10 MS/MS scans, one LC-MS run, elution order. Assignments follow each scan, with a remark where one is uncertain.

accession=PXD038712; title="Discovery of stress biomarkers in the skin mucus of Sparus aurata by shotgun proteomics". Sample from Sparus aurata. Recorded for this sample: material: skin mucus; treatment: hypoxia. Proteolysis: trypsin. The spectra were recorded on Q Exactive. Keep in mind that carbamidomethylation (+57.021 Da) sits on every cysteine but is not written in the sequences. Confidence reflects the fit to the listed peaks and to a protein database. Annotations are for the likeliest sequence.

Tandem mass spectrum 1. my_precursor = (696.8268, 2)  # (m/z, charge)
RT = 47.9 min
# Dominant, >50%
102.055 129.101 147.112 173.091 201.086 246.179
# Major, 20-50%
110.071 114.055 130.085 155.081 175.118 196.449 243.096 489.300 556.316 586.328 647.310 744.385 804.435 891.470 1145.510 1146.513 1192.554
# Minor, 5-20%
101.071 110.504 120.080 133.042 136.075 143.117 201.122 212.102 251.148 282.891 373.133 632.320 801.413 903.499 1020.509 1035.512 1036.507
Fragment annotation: {"147.112": "y1", "489.300": "y5", "804.435": "y8", "891.470": "y9", "1020.509": "y10", "1192.554": "y12", "201.086": "b2", "373.133": "b4", "129.101": "y1-H2O", "130.085": "y1-NH3", "173.091": "a2", "102.055": "Imm-E"}
Candidate sequences:
  AEGDESSEVSAALK | 90%
Molecular formula: C56H93N15O26
Calculated monoisotopic mass: 1391.6416 Da
Error: -1.8 ppm
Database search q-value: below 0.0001
Taxon: Sparus aurata
Order not fixed by the main ion series: A1-E2, G3-D4, S7-V9, S10-L13

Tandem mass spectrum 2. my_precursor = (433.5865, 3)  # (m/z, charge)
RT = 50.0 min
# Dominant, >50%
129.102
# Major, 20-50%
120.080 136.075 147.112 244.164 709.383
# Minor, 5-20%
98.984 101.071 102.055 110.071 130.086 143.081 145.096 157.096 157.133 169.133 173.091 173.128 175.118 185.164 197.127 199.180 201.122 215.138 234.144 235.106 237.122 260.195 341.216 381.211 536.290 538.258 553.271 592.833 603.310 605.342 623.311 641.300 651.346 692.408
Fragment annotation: {"147.112": "y1", "260.195": "y2", "129.102": "y1-H2O", "130.086": "y1-NH3", "175.118": "b3-H2O²⁺", "651.346": "b7-H2O", "101.071": "Imm-Q", "102.055": "Imm-E"}
Candidate sequences:
  RPIGTGSIQELK | 60%

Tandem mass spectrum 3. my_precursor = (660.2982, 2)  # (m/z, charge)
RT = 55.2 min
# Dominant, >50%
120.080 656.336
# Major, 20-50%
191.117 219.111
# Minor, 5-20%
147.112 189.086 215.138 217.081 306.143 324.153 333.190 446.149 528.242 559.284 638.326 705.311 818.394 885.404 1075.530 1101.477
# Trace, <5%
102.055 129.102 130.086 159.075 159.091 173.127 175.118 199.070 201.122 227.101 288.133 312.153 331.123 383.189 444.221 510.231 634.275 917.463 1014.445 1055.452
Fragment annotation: {"147.112": "y1", "333.190": "y2", "559.284": "y4", "656.336": "y5", "885.404": "y7", "1014.445": "y8", "1101.477": "y9", "219.111": "b2", "306.143": "b3", "129.102": "y1-H2O", "130.086": "y1-NH3", "444.221": "y3-H2O", "638.326": "y5-H2O", "288.133": "b3-H2O", "191.117": "a2", "159.075": "int AS", "189.086": "int SE-CO", "199.070": "int SE-H2O", "217.081": "int SE", "227.101": "int PE", "324.153": "int PPE", "331.123": "int SEN", "446.149": "int SEND", "510.231": "int PPEW", "102.055": "Imm-E", "120.080": "Imm-F", "159.091": "Imm-W"}
Candidate sequences:
  FASENDPPEWK | 99%
Molecular formula: C60H82N14O20
Calculated monoisotopic mass: 1318.5830 Da
Error: -0.9 ppm
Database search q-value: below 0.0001
Taxon: Sparus aurata
Order not fixed by the main ion series: F1-A2, N5-D6, P8-E9

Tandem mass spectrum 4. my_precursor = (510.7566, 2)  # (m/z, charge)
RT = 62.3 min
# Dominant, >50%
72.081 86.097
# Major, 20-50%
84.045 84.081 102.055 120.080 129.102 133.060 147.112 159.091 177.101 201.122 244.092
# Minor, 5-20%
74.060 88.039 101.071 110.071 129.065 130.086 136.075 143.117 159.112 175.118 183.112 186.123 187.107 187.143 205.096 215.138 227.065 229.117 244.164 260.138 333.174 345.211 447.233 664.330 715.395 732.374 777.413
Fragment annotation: {"147.112": "y1", "333.174": "y3", "664.330": "y6", "777.413": "y7", "244.092": "b2", "129.102": "y1-H2O", "130.086": "y1-NH3", "227.065": "b2-NH3", "88.039": "a1", "84.045": "Imm-E-H2O", "84.081": "Imm-K-NH3", "86.097": "Imm-L/I", "101.071": "Imm-Q", "102.055": "Imm-E"}
Candidate sequences:
  DQLSMLGEK | 90%
  DQLKEMEK | 10%
Molecular formula: C42H73N11O16S
Calculated monoisotopic mass: 1019.4957 Da
Error: +2.8 ppm
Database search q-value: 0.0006
Taxon: Sparus aurata
Order not fixed by the main ion series: D1-Q2, S4-L6, G7-E8

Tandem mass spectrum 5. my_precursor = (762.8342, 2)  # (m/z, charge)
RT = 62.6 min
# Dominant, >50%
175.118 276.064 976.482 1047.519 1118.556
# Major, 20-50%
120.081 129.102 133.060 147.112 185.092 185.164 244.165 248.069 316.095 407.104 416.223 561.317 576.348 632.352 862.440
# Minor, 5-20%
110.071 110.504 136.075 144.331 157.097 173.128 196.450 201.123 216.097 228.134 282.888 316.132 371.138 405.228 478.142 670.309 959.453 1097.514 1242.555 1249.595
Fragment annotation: {"175.118": "y1", "405.228": "y3", "561.317": "y5", "632.352": "y6", "862.440": "y8", "976.482": "y9", "1047.519": "y10", "1118.556": "y11", "1249.595": "y12", "276.064": "b2", "407.104": "b3", "478.142": "b4", "959.453": "y9-NH3", "248.069": "a2", "129.102": "int GV-CO", "157.097": "int GV", "216.097": "int NT", "228.134": "int AGV"}
Candidate sequences:
  DCMAANTEAGVMVR | 99%
Molecular formula: C59H101N19O22S3
Calculated monoisotopic mass: 1523.6531 Da
Error: +0.5 ppm
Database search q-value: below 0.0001
Taxon: Sparus aurata
Order not fixed by the main ion series: D1-C2, T7-E8, G10-V11, M12-V13

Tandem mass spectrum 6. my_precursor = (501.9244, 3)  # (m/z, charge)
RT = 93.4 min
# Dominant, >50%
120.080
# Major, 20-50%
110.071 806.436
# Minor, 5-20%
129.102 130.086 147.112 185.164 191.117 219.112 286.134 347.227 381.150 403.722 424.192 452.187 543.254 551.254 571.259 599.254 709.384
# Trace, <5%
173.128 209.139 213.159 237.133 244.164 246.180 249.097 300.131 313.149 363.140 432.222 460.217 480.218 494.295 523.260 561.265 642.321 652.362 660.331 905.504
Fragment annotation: {"147.112": "y1", "246.180": "y2", "347.227": "y3", "494.295": "y4", "652.362": "y6", "709.384": "y7", "806.436": "y8", "403.722": "y8²⁺", "905.504": "y9", "219.112": "b2", "599.254": "b5", "300.131": "b5²⁺", "129.102": "y1-H2O", "130.086": "y1-NH3", "191.117": "a2", "571.259": "a5", "209.139": "int HV-CO", "237.133": "int HV", "313.149": "int PGSA", "381.150": "int DQH", "452.187": "int ADQH", "460.217": "int PGSAF", "480.218": "int DQHV", "561.265": "int PGSAFT", "110.071": "Imm-H", "120.080": "Imm-F"}
Candidate sequences:
  FADQHVPGSAFTVK | 99%
Molecular formula: C69H102N18O20
Calculated monoisotopic mass: 1502.7518 Da
Error: -0.3 ppm
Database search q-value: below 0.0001
Taxon: Sparus aurata
Order not fixed by the main ion series: F1-A2, D3-H5, S9-A10

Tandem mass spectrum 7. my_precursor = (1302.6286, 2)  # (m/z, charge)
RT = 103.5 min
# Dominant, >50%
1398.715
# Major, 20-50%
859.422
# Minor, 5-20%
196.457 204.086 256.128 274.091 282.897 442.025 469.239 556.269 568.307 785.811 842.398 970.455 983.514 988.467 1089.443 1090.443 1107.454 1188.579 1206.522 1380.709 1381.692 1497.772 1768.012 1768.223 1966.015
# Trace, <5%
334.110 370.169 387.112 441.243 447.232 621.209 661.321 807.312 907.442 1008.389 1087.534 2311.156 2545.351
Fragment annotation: {"661.321": "y6", "859.422": "y8", "988.467": "y9", "1087.534": "y10", "1188.579": "y11", "1398.715": "y13", "1497.772": "y14", "1966.015": "y19", "983.514": "y19²⁺", "807.312": "b8", "1008.389": "b10", "1107.454": "b11", "1206.522": "b12", "842.398": "y8-NH3", "970.455": "y9-H2O", "1380.709": "y13-H2O", "1381.692": "y13-NH3", "387.112": "b4-H2O", "621.209": "b6-H2O", "1089.443": "b11-H2O", "256.128": "int SPA", "370.169": "int PASN", "469.239": "int PASNV", "568.307": "int PASNVV", "1090.443": "b11-H2O iso1"}
Candidate sequences:
  SDSDFSPASNVVPITVEPTQNSANK | 90%
Molecular formula: C110H174N30O43
Calculated monoisotopic mass: 2603.2351 Da
Error: +2.9 ppm
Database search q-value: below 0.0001
Taxon: Sparus aurata
Order not fixed by the main ion series: S1-S6, P7-A8, S9-N10, P13-I14, P18-T19, Q20-K25

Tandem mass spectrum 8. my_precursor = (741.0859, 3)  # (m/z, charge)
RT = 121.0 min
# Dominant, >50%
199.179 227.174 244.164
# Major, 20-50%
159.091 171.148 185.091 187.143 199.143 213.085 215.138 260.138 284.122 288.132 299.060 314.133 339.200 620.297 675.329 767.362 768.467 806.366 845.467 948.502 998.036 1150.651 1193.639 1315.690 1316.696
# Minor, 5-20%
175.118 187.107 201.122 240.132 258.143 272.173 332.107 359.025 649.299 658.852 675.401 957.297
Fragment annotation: {"244.164": "y2", "1150.651": "y10", "948.502": "y17²⁺", "998.036": "y18²⁺", "227.174": "b2", "199.179": "a2", "332.107": "int SED"}
Candidate sequences:
  LIVSEDLTTVTHVQTLNLPK | 60%

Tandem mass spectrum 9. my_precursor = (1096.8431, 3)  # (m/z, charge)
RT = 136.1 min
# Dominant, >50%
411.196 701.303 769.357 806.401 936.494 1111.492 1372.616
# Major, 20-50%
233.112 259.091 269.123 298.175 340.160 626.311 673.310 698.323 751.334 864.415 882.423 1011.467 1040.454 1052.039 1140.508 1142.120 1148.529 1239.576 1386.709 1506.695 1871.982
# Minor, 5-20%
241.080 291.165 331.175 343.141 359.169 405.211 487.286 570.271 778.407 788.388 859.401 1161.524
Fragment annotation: {"233.112": "y2", "859.401": "y8", "1161.524": "y12", "1372.616": "y15", "405.211": "b3", "806.401": "b8", "1148.529": "b12", "1506.695": "b16", "788.388": "b8-H2O", "778.407": "a8", "269.123": "int PGGG", "340.160": "int PGGGA", "343.141": "int PGGM", "359.169": "int PGGF", "411.196": "int PGGGAA", "570.271": "int PTIEE"}
Candidate sequences:
  LYQSTGGVPGGMPGGFPGGGAAPGGGASSGPTIEEVD | 60%

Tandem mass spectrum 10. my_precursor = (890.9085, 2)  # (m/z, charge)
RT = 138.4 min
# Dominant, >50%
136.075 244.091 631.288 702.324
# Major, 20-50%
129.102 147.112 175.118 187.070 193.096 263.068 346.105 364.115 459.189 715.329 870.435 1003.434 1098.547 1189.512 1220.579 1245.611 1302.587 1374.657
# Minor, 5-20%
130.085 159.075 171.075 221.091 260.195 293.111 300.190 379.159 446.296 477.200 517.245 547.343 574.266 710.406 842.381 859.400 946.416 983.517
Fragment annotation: {"147.112": "y1", "260.195": "y2", "446.296": "y4", "547.343": "y5", "710.406": "y6", "870.435": "y7", "983.517": "y8", "1098.547": "y9", "1245.611": "y10", "1374.657": "y11", "187.070": "b2", "244.091": "b3", "129.102": "y1-H2O", "130.085": "y1-NH3", "159.075": "a2", "193.096": "int GY-CO", "221.091": "int GY", "293.111": "int YE", "300.190": "int SVL", "136.075": "Imm-Y"}
Candidate sequences:
  DAGYEFDICYTSVLK | 99%
Molecular formula: C80H117N17O27S
Calculated monoisotopic mass: 1779.8026 Da
Error: -0.1 ppm
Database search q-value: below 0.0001
Taxon: Sparus aurata
Order not fixed by the main ion series: D1-A2, S12-V13